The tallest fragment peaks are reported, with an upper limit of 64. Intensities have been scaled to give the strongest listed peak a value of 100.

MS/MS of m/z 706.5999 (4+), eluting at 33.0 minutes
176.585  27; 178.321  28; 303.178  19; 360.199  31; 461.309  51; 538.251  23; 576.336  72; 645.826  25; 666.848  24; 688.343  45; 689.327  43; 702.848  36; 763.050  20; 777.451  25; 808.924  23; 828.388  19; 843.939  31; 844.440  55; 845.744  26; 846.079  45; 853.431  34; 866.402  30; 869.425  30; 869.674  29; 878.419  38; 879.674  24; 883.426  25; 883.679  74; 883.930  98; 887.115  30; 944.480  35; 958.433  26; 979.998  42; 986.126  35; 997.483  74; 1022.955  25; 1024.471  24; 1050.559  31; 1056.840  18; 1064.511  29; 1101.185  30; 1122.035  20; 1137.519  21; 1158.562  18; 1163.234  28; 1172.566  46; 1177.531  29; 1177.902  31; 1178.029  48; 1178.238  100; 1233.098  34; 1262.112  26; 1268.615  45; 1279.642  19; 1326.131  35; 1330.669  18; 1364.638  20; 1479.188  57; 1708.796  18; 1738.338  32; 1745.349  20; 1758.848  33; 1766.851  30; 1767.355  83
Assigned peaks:
ion	m/z
y5	538.251
z8	866.402
z11 +AEA	1137.519
z13 +VQ	1364.638
z24++	1233.098
z26++ +EG	1326.131
c2 +RE	303.178
c3 +G	360.199
c13++	666.848
c16++ +QVQ	844.440
c18++ +AE	944.480
c19++ +A	979.998
c25++	1279.642
c25+++	853.431
c26+++ +T	887.115
Possible sequences:
1. REGKQVGSGVTTDQVQAEAKESGPTTY (prob. 90%)
PTMs: none
Chemical formula: C117H191N35O46
Intensity explained: 20%
Neutral mass: 2822.370 Da
Stretches of unproven order: K4-D13, V15-Q16, A17-E18, K20-S22, G23-T25

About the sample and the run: The sample originates from Homo sapiens. Sample conditions: method: Orbitrap Fusion Lumos, chymotrypsin digest, EThcD. For digestion, chymotrypsin was used. Note that fragmentation was by EThcD.